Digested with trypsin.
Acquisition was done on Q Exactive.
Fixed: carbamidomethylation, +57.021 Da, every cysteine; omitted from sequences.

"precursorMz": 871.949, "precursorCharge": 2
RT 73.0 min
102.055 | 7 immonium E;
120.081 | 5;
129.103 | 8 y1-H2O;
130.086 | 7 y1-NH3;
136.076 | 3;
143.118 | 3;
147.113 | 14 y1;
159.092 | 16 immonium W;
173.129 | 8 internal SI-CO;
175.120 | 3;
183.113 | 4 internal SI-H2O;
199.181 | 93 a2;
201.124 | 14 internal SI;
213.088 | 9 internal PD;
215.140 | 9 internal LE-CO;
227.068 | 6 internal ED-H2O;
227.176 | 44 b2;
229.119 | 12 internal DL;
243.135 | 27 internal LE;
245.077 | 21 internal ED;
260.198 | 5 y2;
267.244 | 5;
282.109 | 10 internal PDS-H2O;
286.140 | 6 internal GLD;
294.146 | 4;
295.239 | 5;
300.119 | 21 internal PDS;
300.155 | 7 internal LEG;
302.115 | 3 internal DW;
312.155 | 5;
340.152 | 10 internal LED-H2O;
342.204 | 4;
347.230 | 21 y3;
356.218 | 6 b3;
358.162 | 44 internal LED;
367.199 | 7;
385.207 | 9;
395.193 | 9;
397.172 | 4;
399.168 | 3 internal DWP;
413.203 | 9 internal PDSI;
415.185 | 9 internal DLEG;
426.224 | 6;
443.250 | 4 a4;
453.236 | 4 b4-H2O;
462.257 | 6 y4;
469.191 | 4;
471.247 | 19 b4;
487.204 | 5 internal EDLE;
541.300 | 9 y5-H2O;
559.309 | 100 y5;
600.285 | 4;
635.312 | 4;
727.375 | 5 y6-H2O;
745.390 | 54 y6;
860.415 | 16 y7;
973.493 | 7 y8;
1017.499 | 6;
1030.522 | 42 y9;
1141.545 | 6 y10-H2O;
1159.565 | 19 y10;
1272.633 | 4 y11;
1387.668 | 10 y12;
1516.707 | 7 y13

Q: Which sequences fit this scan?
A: {"LLEDLEGLDWPDSIK": "confident, 99%"}

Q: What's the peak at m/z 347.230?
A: For m/z 347.230, the assignment is y3: the last 3 residues (SIK), charge 1+.